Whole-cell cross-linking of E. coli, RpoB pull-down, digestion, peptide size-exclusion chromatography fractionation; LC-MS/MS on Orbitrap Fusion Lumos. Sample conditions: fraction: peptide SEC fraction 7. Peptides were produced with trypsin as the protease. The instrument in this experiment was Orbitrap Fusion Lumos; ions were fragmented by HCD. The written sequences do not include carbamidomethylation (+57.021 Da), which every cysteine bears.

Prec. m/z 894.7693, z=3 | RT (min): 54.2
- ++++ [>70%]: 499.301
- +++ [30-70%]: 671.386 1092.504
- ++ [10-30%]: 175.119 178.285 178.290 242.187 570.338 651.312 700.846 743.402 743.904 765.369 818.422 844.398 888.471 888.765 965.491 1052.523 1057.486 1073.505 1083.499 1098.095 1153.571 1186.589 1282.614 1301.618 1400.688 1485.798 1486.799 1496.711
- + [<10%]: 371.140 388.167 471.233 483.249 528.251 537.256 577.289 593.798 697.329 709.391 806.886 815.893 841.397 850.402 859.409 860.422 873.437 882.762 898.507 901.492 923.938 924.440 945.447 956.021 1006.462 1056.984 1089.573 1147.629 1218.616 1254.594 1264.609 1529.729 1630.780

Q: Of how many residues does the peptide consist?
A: Residues: 23.

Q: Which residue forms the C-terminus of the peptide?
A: Arginine, symbol R.

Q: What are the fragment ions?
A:
175.12: y1+ +R
499.30: y4+ +PQV
570.34: y5+ +A
671.39: y6+ +T
818.42: y7+ +M[+15.9949]
965.49: y8+ +F
483.25: y8++
1052.52: y9+ +S
1153.57: y10+ +T
577.29: y10++
1282.61: y11+ +E
1496.71: y13+ +DV
471.23: b4+
697.33: b6+ +PE
844.40: b7+ +F
945.45: b8+ +T
1073.51: b9+ +Q
537.26: b9++
1186.59: b10+ +I
593.80: b10++
1301.62: b11+ +D
651.31: b11++
1400.69: b12+ +V
700.85: b12++
1529.73: b13+ +E
765.37: b13++
1630.78: b14+ +T
815.89: b14++
859.41: b15++ +S
1006.46: b17++ +FM[+15.9949]
1056.98: b18++ +T
1092.50: b19++ +A
1254.59: b22++ +PQV
901.49: y8-CH4SO+
1089.57: y10-CH4SO+
1218.62: y11-CH4SO+
1264.61: y11-H2O+
860.42: y15-H2O++
528.25: b9-H2O++
806.89: b14-H2O++
850.40: b15-H2O++
923.94: b16-H2O++
1083.50: b19-H2O++
873.44: parent-CH4SO+++
888.77: parent-H2O+++
924.44: b16-H2O++ M+1
1057.49: b18++ M+1

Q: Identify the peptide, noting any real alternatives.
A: ADRQPEFTQIDVETSFM[+15.9949]TAPQVR - 99%

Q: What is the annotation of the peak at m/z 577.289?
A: You are looking at y10++ at m/z 577.289, which corresponds to the last 10 residues (TSFMTAPQVR), charge 2+.